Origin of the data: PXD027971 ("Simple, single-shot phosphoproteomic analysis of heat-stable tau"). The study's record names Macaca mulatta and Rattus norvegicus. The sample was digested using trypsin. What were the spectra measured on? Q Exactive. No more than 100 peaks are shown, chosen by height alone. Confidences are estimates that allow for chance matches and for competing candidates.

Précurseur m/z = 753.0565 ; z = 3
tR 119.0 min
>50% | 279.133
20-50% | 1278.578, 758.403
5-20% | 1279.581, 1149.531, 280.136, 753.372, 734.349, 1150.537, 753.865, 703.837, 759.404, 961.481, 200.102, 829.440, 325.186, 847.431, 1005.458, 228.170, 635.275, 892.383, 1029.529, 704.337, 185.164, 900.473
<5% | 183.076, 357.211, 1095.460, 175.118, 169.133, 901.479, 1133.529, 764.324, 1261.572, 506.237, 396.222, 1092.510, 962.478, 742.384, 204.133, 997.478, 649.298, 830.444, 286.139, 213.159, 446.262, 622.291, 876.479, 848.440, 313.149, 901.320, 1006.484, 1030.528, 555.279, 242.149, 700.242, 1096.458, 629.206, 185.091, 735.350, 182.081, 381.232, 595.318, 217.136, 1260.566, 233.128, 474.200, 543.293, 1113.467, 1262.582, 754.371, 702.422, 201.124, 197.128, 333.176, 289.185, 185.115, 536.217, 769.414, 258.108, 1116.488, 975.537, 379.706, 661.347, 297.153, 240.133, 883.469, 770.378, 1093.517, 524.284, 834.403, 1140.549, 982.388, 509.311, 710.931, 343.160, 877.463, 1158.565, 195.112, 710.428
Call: AQPVQAFGSTLQEAAPSQLEGK - 0.99
Modifications: none; Matched intensity: 19%; Cleavages seen: 14 of 21; Stretches of unproven order: A1-Q2, G8-Q12, S17-Q18, G21-K22
Fragment ions:
b2-NH3 183.076
b2 200.102
y2 204.133
b3 297.153
y3 333.176
y7++ 379.706
b4 396.222
y4 446.262
b5 524.284
b6 595.318
y6 661.347
b7 742.384
y7 758.403
y7 isotope 759.404
y8 829.440
y8 isotope 830.444
y9 900.473
y9 isotope 901.479
y10 1029.529
y10 isotope 1030.528
y11-NH3 1140.549
Looks chimeric with: VKEGMNIVEAMER, 2+, precursor 753.38. Ions: y1 175.118, b2 228.170, b3 357.211, y4 506.237, y5 635.275, y6 734.349, y7 847.431, y9 1092.510, y10 1149.531, y11 1278.578